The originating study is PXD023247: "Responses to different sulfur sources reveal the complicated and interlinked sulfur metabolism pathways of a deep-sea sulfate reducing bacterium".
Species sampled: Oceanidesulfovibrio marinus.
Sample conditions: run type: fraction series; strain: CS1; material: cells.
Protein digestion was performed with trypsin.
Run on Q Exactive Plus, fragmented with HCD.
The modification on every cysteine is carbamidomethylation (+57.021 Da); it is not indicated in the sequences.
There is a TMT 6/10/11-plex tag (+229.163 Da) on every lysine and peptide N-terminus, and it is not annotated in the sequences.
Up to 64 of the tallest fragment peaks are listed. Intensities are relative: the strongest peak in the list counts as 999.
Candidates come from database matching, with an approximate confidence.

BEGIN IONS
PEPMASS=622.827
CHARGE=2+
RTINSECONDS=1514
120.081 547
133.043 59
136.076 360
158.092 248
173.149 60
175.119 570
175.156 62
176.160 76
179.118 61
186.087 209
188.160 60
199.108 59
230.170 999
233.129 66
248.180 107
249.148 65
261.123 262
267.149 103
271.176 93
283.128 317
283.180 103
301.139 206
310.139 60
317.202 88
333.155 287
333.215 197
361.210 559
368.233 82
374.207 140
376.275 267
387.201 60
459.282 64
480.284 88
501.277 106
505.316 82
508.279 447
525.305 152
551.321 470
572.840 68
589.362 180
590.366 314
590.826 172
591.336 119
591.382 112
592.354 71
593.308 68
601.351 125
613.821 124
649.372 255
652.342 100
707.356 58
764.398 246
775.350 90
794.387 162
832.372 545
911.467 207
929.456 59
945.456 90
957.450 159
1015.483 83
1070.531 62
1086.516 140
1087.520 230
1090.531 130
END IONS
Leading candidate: SFENSYIR 0.99
Modified residues: only the fixed ones
Formula: C53[13C]4H86N13[15N]O17
Intensity explained: 31%
Order not fixed by the main ion series: F2-E3
Fragment assignments: 230.170: intact tag | 175.119: y1+ | 120.081: imm F | 136.076: imm Y | 158.092: y1-NH3+ | 794.387: b5+ | 957.450: b6+ | 613.821: prec-H2O++ | 652.342: y5+ | 271.176: y2-NH3+ | 317.202: b1+ | 593.308: b3+ | 1070.531: b7+ | 929.456: a6+ | 707.356: b4+